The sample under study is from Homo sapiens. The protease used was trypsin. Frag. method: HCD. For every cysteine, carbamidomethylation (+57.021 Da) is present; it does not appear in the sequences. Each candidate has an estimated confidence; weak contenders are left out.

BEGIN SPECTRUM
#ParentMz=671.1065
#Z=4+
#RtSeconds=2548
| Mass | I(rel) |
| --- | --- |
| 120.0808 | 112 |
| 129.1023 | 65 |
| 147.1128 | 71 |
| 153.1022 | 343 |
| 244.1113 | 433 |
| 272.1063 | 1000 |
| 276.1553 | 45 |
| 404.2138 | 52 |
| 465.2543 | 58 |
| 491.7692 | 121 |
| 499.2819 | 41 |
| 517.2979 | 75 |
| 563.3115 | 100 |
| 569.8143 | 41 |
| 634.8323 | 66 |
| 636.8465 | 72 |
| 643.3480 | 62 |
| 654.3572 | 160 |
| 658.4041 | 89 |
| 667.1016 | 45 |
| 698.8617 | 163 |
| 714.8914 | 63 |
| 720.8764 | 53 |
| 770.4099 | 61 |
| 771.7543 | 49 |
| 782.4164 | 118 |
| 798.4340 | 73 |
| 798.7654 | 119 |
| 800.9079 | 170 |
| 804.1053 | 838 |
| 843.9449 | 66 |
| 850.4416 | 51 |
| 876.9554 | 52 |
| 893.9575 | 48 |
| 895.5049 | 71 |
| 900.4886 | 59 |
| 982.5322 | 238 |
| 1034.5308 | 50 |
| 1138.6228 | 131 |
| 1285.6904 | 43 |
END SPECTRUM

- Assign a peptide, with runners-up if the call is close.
  [+43.0058]-PMPPRPPLPNQQFGVSLQHLQEK
ID confidence: 99%

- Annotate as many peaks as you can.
  147.1128 = y1, 276.1553 = y2, 404.2138 = y3, 517.2979 = y4, 654.3572 = y5, 782.4164 = y6, 895.5049 = y7, 982.5322 = y8, 491.7692 = y8++, 1138.6228 = y10, 569.8143 = y10++, 1285.6904 = y11, 643.3480 = y11++, 876.9554 = y15++, 771.7543 = y20+++, 804.1053 = y21+++, 272.1063 = b2, 465.2543 = b8++, 634.8323 = b11++, 698.8617 = b12++, 800.9079 = b14++, 850.4416 = b15++, 893.9575 = b16++, 129.1023 = y1-H2O, 244.1113 = a2, 658.4041 = internal-PPRPPL, 120.0808 = F immonium